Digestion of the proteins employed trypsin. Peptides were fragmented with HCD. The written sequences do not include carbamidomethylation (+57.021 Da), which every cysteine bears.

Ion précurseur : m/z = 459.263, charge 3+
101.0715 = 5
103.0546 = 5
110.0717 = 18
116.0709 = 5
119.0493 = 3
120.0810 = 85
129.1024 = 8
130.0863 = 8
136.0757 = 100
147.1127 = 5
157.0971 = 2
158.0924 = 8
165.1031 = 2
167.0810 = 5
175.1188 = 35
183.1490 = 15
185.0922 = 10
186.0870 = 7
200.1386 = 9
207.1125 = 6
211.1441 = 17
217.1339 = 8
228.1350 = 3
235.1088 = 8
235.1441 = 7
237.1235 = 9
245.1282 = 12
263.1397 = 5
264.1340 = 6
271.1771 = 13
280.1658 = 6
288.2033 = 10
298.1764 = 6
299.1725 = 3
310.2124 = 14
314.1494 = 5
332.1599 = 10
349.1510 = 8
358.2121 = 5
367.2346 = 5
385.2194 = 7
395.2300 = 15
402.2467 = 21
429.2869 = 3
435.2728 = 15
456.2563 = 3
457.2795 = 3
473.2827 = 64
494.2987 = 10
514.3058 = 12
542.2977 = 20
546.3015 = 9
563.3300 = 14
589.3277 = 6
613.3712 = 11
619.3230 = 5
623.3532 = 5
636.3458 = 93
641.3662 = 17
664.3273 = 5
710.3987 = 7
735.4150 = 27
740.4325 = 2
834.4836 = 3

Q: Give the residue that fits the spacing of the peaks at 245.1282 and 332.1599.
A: The gap amounts to 87.0317; the matching residue is serine (S) at residue mass 87.0320.

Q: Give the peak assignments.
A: {"175.1188": "y_1 +R", "288.2033": "y_2 +I", "402.2467": "y_3 +N", "473.2827": "y_4 +A", "636.3458": "y_5 +Y", "735.4150": "y_6 +V", "834.4836": "y_7 +V", "245.1282": "b_2 +FP", "332.1599": "b_3 +S", "542.2977": "b_5 +PL", "641.3662": "b_6 +V", "740.4325": "b_7 +V", "158.0924": "y_1-NH3", "271.1771": "y_2-NH3", "385.2194": "y_3-NH3", "456.2563": "y_4-NH3", "619.3230": "y_5-NH3", "514.3058": "y_9-NH3++", "314.1494": "b_3-H2O", "623.3532": "b_6-H2O", "217.1339": "a_2", "613.3712": "a_6", "157.0971": "int PS-CO", "167.0810": "int PS-H2O", "183.1490": "int PL-CO", "185.0922": "int PS", "186.0870": "int AN", "200.1386": "int NI-CO", "207.1125": "int YA-CO", "211.1441": "int PL", "228.1350": "int NI", "235.1088": "int YA", "235.1441": "int VY-CO", "263.1397": "int VY", "280.1658": "int SPL-H2O", "298.1764": "int SPL", "299.1725": "int ANI", "310.2124": "int PLV", "349.1510": "int YAN", "395.2300": "int PSPL", "494.2987": "int PSPLV", "120.0810": "imm. F", "136.0757": "imm. Y"}

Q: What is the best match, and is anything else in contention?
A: FPSPLVVYANIR
Reliability: 0.99

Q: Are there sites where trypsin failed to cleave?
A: No missed cleavages.

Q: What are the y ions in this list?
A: y1, y2, y3, y4, y5, y6 and y7.

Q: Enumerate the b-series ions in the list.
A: b2, b3, b5, b6 and b7.